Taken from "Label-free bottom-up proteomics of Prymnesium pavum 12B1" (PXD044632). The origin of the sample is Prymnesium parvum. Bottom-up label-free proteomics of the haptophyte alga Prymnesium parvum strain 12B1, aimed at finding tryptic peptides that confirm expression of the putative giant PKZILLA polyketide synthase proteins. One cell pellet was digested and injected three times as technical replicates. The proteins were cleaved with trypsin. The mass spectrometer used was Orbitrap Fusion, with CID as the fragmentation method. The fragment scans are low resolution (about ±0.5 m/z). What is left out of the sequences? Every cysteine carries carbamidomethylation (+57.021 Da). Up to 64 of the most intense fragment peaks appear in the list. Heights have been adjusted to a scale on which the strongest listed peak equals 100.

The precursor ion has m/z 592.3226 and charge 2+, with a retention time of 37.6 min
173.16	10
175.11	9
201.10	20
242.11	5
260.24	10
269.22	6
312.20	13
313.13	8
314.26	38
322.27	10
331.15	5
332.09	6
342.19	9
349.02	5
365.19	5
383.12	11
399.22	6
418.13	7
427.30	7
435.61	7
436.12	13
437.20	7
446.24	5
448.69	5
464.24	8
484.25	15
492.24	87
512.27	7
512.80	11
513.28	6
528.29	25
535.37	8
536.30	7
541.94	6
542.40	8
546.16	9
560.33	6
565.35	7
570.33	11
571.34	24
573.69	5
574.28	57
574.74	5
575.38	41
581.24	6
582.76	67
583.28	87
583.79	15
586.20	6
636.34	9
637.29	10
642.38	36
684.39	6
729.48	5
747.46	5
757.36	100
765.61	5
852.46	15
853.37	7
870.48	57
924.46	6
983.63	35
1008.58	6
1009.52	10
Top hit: TVLIDASTAHR (near certain)
Calculated monoisotopic mass: 1182.6357 Da; Share of listed intensity explained: 56%; Cleavages seen: 10 of 10; From protein: Semialdehyde dehydrogenase NAD-binding domain-containing protein (AB1Y20_015396, A0AB34K1D2); Organism: Prymnesium parvum; Precursor neutral mass: 1182.631 Da; Stretches of unproven order: none
Labelled peaks: 175.11 (y1) | 312.20 (y2) | 383.12 (y3) | 484.25 (y4) | 571.34 (y5) | 642.38 (y6) | 757.36 (y7) | 870.48 (y8) | 983.63 (y9) | 492.24 (y9^2) | 541.94 (y10^2) | 201.10 (b2) | 314.26 (b3) | 427.30 (b4) | 542.40 (b5) | 1009.52 (b10) | 365.19 (y3-H2O) | 852.46 (y8-H2O) | 173.16 (a2) | 399.22 (a4) | 583.28 (precursor-H2O^2)